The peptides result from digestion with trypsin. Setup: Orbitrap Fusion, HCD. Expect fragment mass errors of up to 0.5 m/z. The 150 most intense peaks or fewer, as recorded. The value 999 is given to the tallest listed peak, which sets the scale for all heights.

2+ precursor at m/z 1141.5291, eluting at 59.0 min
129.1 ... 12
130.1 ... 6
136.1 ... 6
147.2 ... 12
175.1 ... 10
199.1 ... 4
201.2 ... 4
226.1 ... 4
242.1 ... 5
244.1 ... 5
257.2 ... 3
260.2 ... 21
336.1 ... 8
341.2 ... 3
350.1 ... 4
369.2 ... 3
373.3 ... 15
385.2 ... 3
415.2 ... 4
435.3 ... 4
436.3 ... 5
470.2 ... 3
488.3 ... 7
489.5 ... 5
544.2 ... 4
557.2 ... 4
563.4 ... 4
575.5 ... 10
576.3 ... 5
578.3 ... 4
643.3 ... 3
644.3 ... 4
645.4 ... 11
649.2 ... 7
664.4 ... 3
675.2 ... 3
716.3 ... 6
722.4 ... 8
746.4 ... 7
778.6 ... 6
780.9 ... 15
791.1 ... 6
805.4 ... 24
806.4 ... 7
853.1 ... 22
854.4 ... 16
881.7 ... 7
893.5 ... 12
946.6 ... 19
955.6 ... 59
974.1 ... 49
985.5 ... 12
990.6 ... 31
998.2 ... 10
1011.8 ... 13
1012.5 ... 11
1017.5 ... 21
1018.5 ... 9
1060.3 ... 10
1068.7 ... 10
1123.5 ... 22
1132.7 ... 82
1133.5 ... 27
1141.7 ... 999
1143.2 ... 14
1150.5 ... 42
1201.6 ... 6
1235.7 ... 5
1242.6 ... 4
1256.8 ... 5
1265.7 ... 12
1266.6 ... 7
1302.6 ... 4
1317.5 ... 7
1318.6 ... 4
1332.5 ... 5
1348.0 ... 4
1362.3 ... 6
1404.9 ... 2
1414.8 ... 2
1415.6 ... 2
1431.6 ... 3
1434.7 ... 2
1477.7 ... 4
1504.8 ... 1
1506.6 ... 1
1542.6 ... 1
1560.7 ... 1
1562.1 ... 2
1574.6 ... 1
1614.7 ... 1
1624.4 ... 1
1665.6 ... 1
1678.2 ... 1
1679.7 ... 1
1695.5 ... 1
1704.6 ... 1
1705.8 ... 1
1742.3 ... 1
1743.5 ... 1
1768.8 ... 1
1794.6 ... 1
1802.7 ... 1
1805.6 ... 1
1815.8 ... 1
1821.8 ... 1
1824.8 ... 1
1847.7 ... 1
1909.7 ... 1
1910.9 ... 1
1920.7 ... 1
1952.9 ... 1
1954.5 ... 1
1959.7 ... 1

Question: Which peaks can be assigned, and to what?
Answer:
147.2 y1
260.2 y2
373.3 y3
488.3 y4
575.5 y5
722.4 y6
1150.5 y10
1265.7 y11
1477.7 y13
853.1 y15²⁺
974.1 y17²⁺
1060.3 y19²⁺
336.1 b3
578.3 b5
649.2 b6
805.4 b7
1017.5 b9
1317.5 b12
1431.6 b13
716.3 b13²⁺
1560.7 b14
780.9 b14²⁺
854.4 b15²⁺
955.6 b17²⁺
1068.7 b19²⁺
129.1 y1-H2O
242.1 y2-H2O
470.2 y4-H2O
1542.6 b14-H2O
1132.7 precursor-H2O²⁺
576.3 y5 isotope
806.4 b7 isotope
1018.5 b9 isotope
1266.6 y11 isotope
1318.6 b12 isotope

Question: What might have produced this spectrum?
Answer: YGDLEARPDDGQNEFSDIIK
Est. probability: 99%